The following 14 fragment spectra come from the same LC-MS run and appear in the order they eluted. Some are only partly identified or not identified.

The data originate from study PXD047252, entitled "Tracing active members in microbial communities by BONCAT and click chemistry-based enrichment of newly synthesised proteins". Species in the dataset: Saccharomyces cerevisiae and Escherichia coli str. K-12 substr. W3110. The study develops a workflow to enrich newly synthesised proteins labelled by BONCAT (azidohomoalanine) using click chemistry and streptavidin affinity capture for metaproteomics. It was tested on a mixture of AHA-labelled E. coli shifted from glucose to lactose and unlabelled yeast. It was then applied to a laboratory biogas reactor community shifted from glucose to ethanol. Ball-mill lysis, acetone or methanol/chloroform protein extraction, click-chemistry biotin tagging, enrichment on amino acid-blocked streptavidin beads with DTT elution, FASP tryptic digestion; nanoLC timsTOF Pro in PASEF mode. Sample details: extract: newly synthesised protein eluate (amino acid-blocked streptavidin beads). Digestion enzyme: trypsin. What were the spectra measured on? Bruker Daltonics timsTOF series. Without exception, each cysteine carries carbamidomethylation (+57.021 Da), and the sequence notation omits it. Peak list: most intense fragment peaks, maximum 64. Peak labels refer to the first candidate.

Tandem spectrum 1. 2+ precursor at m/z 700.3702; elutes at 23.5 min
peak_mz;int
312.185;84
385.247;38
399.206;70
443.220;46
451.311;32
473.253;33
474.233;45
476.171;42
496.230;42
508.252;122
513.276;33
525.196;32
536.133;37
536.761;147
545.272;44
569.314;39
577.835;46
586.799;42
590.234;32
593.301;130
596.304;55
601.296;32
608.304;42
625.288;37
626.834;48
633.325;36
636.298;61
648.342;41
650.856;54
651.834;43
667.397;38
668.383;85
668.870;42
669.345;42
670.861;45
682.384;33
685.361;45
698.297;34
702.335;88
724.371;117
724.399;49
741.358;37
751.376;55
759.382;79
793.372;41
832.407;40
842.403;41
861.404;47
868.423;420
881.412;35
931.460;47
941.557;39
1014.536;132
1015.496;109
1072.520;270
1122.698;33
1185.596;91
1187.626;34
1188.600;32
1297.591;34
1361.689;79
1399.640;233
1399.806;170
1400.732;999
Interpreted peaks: 513.276 -> y5; 724.371 -> y7; 868.423 -> y9; 1015.496 -> y10; 508.252 -> y10++; 1072.520 -> y11; 536.761 -> y11++; 1185.596 -> y12; 593.301 -> y12++; 385.247 -> b4
Top hit: TIIGFGSPNKAGTH (0.85)
Observed mass: 1398.726 Da

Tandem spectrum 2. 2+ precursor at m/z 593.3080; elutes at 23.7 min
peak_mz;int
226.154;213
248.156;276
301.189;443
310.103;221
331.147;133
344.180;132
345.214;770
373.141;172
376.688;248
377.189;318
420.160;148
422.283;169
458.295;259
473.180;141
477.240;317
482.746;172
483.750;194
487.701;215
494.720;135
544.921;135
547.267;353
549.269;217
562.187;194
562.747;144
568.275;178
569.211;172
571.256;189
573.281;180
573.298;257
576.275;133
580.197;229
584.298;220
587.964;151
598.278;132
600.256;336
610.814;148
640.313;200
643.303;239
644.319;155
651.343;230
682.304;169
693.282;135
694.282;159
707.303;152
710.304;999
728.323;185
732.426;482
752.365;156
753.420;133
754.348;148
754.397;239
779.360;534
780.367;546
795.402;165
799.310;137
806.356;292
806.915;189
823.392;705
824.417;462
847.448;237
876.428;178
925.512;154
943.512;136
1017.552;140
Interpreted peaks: 345.214 -> y3; 458.295 -> y4; 943.512 -> y8; 728.323 -> b6; 823.392 -> b7-H2O
Top hit: QNEENLLPKT (0.65)
Observed mass: 1184.601 Da

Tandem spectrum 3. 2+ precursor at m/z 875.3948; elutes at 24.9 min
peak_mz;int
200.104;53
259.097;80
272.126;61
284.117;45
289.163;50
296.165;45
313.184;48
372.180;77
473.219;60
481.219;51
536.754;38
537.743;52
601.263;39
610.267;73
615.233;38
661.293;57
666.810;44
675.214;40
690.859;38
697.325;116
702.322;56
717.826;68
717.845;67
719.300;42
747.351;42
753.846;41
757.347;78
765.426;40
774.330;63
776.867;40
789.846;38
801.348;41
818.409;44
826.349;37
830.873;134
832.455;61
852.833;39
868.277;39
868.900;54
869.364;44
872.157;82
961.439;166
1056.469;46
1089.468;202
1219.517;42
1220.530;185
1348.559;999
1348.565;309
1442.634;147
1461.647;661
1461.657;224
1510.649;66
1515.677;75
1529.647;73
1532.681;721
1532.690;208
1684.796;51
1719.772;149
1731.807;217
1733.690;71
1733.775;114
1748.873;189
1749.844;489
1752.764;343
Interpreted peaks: 697.325 -> b7; 961.439 -> b9; 481.219 -> b9++; 1219.517 -> b11; 610.267 -> b11++; 1348.565 -> b12; 1461.647 -> b13; 1532.690 -> b14; 830.873 -> b15++; 200.104 -> y2-H2O; 272.126 -> y3-NH3; 601.263 -> b11-H2O++; 1515.677 -> b14-NH3; 313.184 -> int IAQ
Top hit: RPGAEADYTEEEIAQA (0.80)
Observed mass: 1748.775 Da

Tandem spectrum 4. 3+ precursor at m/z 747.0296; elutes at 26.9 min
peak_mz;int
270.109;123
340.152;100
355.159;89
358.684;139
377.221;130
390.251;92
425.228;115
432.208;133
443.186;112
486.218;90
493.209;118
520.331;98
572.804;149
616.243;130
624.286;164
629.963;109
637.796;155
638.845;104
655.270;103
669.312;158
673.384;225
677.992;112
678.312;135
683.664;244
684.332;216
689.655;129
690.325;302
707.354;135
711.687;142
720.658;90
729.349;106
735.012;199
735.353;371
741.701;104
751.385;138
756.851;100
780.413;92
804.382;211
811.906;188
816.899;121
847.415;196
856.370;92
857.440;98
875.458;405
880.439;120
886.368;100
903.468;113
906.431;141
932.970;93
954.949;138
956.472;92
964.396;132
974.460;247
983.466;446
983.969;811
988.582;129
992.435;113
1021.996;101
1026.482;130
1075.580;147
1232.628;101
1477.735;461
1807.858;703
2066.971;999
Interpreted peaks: 390.251 -> y3; 875.458 -> y7; 1075.580 -> y9; 1477.735 -> y13; 847.415 -> y15++; 1807.858 -> y16; 954.949 -> y17++; 983.466 -> y18++; 2066.971 -> y19; 432.208 -> b5; 964.396 -> b10; 857.440 -> y7-H2O; 572.804 -> y10-H2O++; 974.460 -> y18-H2O++; 486.218 -> int IQDE; 983.969 -> y18++ isotope
Top hit: ATTGTNSESDLSSIQDEIKSR (0.99)
Observed mass: 2238.067 Da

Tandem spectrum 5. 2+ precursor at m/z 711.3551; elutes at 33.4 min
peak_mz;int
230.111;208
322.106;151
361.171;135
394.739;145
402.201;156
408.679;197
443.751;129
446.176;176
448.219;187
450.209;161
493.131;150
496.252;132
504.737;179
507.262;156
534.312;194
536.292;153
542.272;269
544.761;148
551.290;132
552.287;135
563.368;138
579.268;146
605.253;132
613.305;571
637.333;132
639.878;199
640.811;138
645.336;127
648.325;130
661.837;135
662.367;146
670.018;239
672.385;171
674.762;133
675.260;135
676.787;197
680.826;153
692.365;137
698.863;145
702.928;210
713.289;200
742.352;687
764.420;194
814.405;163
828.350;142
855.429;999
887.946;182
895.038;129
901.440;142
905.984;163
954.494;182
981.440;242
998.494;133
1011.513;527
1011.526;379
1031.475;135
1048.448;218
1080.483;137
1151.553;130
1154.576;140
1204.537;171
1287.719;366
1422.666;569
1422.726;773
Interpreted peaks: 542.272 -> b5; 613.305 -> b6; 742.352 -> b7; 855.429 -> b8; 954.494 -> b9; 1011.526 -> b10; 230.111 -> y3-H2O
Top hit: GAHIYAEIVGYGAT (0.80)
Observed mass: 1420.696 Da

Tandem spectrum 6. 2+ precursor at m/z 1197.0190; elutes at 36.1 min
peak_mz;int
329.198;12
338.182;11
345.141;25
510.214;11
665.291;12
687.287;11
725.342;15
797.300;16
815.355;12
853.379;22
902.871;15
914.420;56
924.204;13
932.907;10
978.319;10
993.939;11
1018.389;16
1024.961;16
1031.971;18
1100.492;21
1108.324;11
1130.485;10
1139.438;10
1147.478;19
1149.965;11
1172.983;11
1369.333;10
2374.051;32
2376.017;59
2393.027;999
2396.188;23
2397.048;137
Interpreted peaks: 338.182 -> y2; 725.342 -> y5; 1130.485 -> y8; 1024.961 -> y16++; 345.141 -> b3; 687.287 -> b6; 815.355 -> b7; 914.420 -> b8; 1100.492 -> b10; 902.871 -> y14-NH3++; 2393.027 -> precursor
Top hit: SQEINDQVGEYFEECQVYR (0.90)
Observed mass: 2392.023 Da

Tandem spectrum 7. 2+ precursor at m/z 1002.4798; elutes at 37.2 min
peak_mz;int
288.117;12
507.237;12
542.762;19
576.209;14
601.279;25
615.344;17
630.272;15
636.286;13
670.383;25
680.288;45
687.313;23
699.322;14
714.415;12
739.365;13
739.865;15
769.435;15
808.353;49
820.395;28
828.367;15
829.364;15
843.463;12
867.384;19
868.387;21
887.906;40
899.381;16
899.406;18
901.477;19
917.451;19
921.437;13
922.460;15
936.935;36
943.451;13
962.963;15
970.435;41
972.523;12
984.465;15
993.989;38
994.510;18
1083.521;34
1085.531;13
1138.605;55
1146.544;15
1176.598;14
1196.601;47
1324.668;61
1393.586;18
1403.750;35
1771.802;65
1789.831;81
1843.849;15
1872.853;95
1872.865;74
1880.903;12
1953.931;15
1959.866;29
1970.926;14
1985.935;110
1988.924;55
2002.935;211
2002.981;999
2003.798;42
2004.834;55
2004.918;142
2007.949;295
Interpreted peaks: 680.288 -> y6; 808.353 -> y7; 921.437 -> y8; 1176.598 -> y11; 699.322 -> b7; 828.367 -> b8; 899.406 -> b9; 970.435 -> b10; 1083.521 -> b11; 1196.601 -> b12; 1324.668 -> b13; 1771.802 -> b17; 1872.853 -> b18; 936.935 -> b18++; 1843.849 -> y17-H2O; 820.395 -> b16-NH3++; 829.364 -> b8 isotope
Top hit: AAGHYQAEAALLQCTADTL (0.99)
Observed mass: 2002.945 Da

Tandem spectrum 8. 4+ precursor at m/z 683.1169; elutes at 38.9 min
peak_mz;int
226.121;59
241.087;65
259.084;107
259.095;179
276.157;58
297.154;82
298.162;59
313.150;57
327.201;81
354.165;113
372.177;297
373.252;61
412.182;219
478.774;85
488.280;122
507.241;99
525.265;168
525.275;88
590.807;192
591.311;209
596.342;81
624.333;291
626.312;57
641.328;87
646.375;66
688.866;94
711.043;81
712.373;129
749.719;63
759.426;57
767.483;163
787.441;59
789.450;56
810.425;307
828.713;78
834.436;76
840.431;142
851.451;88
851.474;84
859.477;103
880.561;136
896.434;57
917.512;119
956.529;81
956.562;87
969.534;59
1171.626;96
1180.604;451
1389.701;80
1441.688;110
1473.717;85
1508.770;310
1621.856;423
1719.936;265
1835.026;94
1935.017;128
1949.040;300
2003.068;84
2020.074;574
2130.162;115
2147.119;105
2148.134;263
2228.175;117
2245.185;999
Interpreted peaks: 373.252 -> y3; 488.280 -> y4; 712.373 -> y6; 840.431 -> y7; 1180.604 -> y10; 590.807 -> y10++; 641.328 -> y11++; 1508.770 -> y13; 1621.856 -> y14; 917.512 -> y16++; 1949.040 -> y17; 2020.074 -> y18; 2148.134 -> y19; 2245.185 -> y20; 259.095 -> b2; 372.177 -> b3; 896.434 -> b8; 688.866 -> y12-H2O++; 2003.068 -> y18-NH3; 2228.175 -> y20-NH3; 354.165 -> b3-H2O; 297.154 -> int PQA; 327.201 -> int VIN; 412.182 -> int PQAD; 525.265 -> int PQADL; 624.333 -> int PQADLV; 591.311 -> y10++ isotope
Top hit: EELIPQADLVINLTPDKQHSDVVR (0.99)
Observed mass: 2728.438 Da

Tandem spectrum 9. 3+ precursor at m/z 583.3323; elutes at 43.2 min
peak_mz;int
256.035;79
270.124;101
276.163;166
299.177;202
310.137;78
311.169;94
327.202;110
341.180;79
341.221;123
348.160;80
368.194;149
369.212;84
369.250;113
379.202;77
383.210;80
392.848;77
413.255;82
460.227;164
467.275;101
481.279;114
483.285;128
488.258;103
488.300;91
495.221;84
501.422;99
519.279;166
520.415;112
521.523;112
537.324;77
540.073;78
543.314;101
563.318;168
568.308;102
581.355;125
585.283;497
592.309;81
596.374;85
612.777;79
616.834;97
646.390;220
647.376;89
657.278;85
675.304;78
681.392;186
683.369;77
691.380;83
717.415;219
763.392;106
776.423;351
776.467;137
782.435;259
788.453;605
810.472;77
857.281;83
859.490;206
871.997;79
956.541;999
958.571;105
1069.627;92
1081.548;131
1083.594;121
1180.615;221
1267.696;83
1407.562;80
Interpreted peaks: 717.415 -> y7; 788.453 -> y8; 859.490 -> y9; 956.541 -> y10; 782.435 -> y16++; 369.250 -> b4; 596.374 -> b6; 568.308 -> y12-NH3++; 311.169 -> int PAAA; 327.202 -> int NLV; 341.221 -> int INL; 368.194 -> int PAAAG
Top hit: ALAINLVD[Dehydrated]PAAAGTVIEK (0.85)
Observed mass: 1746.975 Da

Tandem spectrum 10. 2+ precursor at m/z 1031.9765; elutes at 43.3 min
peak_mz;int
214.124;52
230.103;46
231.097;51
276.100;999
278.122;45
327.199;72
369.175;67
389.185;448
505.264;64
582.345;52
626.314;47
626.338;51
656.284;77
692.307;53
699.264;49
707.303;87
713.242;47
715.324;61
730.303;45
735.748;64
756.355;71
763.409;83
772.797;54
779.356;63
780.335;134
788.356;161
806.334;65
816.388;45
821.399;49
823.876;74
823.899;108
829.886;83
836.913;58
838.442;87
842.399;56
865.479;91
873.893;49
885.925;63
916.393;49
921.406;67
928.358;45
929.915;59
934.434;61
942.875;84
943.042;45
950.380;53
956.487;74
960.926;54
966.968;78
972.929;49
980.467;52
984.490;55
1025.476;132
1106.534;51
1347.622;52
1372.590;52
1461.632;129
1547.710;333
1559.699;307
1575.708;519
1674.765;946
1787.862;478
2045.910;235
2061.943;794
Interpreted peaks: 276.100 -> y2; 389.185 -> y3; 921.406 -> y8; 327.199 -> b3; 763.409 -> b7; 1575.708 -> b14; 788.356 -> b14++; 1674.765 -> b15; 1787.862 -> b16; 779.356 -> b14-H2O++; 885.925 -> b16-NH3++; 934.434 -> b17-NH3++; 1547.710 -> a14
Top hit: VNLIGEHTDYNDGFVLPC (0.75)
Observed mass: 2061.938 Da

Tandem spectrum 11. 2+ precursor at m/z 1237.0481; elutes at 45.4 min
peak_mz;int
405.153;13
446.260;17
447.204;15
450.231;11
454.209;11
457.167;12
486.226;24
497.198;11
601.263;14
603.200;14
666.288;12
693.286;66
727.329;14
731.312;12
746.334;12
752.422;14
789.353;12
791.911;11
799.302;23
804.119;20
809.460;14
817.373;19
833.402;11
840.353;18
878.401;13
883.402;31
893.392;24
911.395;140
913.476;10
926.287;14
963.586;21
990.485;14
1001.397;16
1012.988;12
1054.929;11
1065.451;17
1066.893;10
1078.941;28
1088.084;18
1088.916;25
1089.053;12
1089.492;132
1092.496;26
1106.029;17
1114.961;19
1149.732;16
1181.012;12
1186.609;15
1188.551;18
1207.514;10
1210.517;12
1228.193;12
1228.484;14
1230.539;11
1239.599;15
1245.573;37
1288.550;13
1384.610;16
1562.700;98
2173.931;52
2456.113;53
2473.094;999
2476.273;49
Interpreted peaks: 446.260 -> y4; 878.401 -> y8; 1089.492 -> y10; 1188.551 -> y11; 1245.573 -> y12; 1562.700 -> y15; 817.373 -> y16++; 2173.931 -> y20; 693.286 -> b5; 840.353 -> b6; 911.395 -> b7; 1065.451 -> b9; 1384.610 -> b12; 746.334 -> y7-NH3; 1078.941 -> y20-NH3++; 893.392 -> b7-H2O; 1210.517 -> b10-H2O; 2473.094 -> precursor; 497.198 -> int DYFA
Top hit: LWDDYFAPGYGVPNDEGMEAVK (0.90)
Observed mass: 2472.082 Da

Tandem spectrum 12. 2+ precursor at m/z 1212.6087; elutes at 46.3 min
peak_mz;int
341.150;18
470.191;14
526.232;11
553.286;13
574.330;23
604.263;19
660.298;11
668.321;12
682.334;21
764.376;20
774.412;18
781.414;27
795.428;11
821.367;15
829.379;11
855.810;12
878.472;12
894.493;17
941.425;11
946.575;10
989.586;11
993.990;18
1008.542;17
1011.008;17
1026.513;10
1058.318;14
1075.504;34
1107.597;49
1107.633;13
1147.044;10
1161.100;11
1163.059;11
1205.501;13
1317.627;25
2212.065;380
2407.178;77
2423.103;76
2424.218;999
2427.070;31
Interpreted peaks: 574.330 -> y5; 774.412 -> y7; 1075.504 -> y10; 1317.627 -> y12; 2212.065 -> y20; 682.334 -> b6; 781.414 -> b7; 894.493 -> b8; 1008.542 -> b9; 1107.597 -> b10; 764.376 -> b7-NH3; 2424.218 -> precursor; 470.191 -> int PENE
Top hit: LVPENEVLNVLEGEDAETNALR (0.90)
Observed mass: 2423.203 Da

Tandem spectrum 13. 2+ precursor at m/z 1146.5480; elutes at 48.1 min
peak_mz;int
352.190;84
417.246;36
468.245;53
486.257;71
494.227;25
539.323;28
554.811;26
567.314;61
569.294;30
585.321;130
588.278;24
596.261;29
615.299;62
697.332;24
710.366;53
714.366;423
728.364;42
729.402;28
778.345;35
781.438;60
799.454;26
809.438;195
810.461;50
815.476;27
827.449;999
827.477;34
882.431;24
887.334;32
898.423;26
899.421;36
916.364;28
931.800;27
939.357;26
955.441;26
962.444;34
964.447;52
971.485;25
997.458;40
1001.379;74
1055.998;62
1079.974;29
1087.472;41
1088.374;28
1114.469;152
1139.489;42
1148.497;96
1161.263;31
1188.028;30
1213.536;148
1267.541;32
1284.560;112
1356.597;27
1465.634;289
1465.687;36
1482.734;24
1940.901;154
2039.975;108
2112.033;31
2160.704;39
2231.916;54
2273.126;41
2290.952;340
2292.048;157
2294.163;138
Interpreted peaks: 352.190 -> y3; 1267.541 -> y11; 1465.634 -> y13; 486.257 -> b5; 585.321 -> b6; 714.366 -> b7; 827.449 -> b8; 1940.901 -> b18; 2039.975 -> b19; 468.245 -> b5-H2O; 567.314 -> b6-H2O; 809.438 -> b8-H2O; 799.454 -> a8
Top hit: GSVELVEIPTNDETNDNIVAY (0.90)
Observed mass: 2291.081 Da

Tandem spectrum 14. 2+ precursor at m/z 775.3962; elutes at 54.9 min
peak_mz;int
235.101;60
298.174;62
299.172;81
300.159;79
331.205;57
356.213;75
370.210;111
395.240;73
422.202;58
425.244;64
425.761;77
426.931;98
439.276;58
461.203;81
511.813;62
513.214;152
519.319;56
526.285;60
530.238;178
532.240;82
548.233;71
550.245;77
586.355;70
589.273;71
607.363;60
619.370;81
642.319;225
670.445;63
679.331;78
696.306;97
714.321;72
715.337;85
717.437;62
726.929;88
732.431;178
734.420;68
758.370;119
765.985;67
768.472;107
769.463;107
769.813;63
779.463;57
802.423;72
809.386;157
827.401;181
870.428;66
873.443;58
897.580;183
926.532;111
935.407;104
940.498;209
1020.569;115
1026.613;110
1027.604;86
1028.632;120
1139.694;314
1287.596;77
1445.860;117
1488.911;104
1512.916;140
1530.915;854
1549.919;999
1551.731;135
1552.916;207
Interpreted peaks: 1020.569 -> y9; 299.172 -> b3; 370.210 -> b4; 530.238 -> b5; 714.321 -> b7; 827.401 -> b8; 940.498 -> b9; 513.214 -> b5-NH3; 696.306 -> b7-H2O; 809.386 -> b8-H2O; 1287.596 -> b12-H2O
Top hit: ANIACPSILDYSIL (0.90)
Observed mass: 1548.778 Da